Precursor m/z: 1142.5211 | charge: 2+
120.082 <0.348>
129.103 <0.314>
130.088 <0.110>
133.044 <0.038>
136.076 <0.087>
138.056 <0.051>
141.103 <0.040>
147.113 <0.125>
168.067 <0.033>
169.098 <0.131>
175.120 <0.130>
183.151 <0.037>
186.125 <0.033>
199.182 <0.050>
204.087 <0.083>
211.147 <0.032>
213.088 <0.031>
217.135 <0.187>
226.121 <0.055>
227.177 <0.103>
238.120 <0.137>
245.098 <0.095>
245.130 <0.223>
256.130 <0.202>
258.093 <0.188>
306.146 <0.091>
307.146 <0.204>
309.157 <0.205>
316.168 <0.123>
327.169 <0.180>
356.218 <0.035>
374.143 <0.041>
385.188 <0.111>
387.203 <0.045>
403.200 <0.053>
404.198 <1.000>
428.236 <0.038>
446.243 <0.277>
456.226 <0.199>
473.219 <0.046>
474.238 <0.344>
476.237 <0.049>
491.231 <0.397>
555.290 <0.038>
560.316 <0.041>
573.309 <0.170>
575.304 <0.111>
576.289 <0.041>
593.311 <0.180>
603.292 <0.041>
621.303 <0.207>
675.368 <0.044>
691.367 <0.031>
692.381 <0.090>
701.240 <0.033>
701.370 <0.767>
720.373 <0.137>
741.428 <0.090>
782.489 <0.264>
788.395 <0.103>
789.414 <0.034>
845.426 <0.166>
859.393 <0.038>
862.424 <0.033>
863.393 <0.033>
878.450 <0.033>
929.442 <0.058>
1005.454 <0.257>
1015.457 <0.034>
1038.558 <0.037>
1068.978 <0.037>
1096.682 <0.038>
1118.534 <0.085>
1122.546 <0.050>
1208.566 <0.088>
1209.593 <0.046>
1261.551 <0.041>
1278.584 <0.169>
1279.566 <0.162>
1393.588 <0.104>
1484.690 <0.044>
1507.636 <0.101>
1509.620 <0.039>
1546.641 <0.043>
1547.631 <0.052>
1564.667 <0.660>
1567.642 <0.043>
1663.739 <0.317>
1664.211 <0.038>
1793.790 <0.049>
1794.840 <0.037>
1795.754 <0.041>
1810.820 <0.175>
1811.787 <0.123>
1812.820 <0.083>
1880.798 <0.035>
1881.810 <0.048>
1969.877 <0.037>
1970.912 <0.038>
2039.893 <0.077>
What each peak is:
y(1) +K	147.113
y(2) +C[Carbamidomethyl]	307.146
y(3) +P	404.198
y(4) +S	491.231
y(6) +PL	701.370
y(7) +S	788.395
y(8) +G	845.426
y(9) +C[Carbamidomethyl]	1005.454
y(10) +L	1118.534
y(11) +C[Carbamidomethyl]	1278.584
y(12) +D	1393.588
y(13) +N	1507.636
y(14) +G	1564.667
y(15) +V	1663.739
y(16) +F	1810.820
y(17) +A	1881.810
y(19) +AS	2039.893
y(20)^2 +P	1068.978
b(2) +FP	245.130
b(3) +A	316.168
b(4) +S	403.200
b(5) +A	474.238
b(6) +F	621.303
b(7) +V	720.373
b(12)	1279.566
b(17)	1793.790
b(18) +S	1880.798
y(1)-18	129.103
y(1)-17	130.088
y(4)-18	473.219
y(14)-18	1546.641
y(14)-17	1547.631
b(4)-18	385.188
b(5)-18	456.226
b(6)-18	603.292
b(12)-18	1261.551
a(2)	217.135
a(5)	446.243
a(6)	593.311
a(7)	692.381
internal-PA-28	141.103
internal-PA	169.098
internal-PL-28	183.151
internal-PL	211.147
internal-PAS-18	238.120
internal-PAS	256.130
internal-PC[Carbamidomethyl]	258.093
internal-SAF	306.146
internal-PASA	327.169
internal-PASAFV	573.309
immonium F	120.082
immonium C(cam)	133.044
Top candidate: FPASAFVGNDC[Carbamidomethyl]LC[Carbamidomethyl]GSPLSPC[Carbamidomethyl]K (prob. 99%)
Formula: C98H150N26O31S3
Theoretical neutral mass: 2283.0122 Da
Matched intensity: 76%
Cleavages seen: 19 of 20
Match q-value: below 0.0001
Precursor neutral mass: 2283.028 Da
Stretches of unproven order: P16-L17

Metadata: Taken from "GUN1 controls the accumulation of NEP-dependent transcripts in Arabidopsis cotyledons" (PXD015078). The sample is from Arabidopsis thaliana. Sample details: strain: Col-0; genotype: wild type; material: seedlings (cotyledons); treatment: lincomycin; time: 6 days after sowing; extract: soluble protein fraction. The digestion used trypsin. Data were collected on Q Exactive.